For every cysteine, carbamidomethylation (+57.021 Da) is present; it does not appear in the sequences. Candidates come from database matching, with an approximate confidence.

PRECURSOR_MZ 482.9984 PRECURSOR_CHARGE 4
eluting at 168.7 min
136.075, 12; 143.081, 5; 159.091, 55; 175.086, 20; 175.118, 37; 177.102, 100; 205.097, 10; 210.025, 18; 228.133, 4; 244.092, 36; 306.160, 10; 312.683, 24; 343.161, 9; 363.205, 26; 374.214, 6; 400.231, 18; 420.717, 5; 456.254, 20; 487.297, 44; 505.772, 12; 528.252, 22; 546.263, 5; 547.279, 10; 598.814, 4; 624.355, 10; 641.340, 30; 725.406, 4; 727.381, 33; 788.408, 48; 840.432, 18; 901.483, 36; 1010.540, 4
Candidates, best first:
1. AAFWKEWGIDTHLQAR (99%)
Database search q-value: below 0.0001
Protein: 2,4-dienoyl-CoA reductase (fadH, Q88LC7)
Protein positions: 546-561
Measured neutral mass: 1927.964 Da
Stretches of unproven order: K5-E6, G8-I9, Q14-A15
Assignments:
136.075, 12 <n/a>; 143.081, 5 <b2>; 159.091, 55 <immonium W>; 175.086, 20 <n/a>; 175.118, 37 <y1>; 177.102, 100 <n/a>; 205.097, 10 <n/a>; 210.025, 18 <n/a>; 228.133, 4 <n/a>; 244.092, 36 <n/a>; 306.160, 10 <n/a>; 312.683, 24 <y5^2>; 343.161, 9 <n/a>; 363.205, 26 <y6^2>; 374.214, 6 <y3>; 400.231, 18 <n/a>; 420.717, 5 <y7^2>; 456.254, 20 <n/a>; 487.297, 44 <y4>; 505.772, 12 <y9^2>; 528.252, 22 <n/a>; 546.263, 5 <n/a>; 547.279, 10 <y13^3>; 598.814, 4 <y10^2>; 624.355, 10 <y5>; 641.340, 30 <n/a>; 725.406, 4 <y6>; 727.381, 33 <y12^2>; 788.408, 48 <n/a>; 840.432, 18 <y7>; 901.483, 36 <n/a>; 1010.540, 4 <y9>

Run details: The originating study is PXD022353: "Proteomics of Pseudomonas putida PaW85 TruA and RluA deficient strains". Sample organism: Pseudomonas putida KT2440. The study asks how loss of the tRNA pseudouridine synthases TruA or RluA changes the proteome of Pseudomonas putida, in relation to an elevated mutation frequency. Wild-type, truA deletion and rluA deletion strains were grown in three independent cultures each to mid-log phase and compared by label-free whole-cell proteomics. Experimental condition: strain: PaW85 (KT2440 isogenic); material: whole cells; genotype: rluA deletion; medium: M9 glucose + casamino acids; time: mid-log phase. The digest was prepared with trypsin. Source instrument: LTQ Orbitrap XL.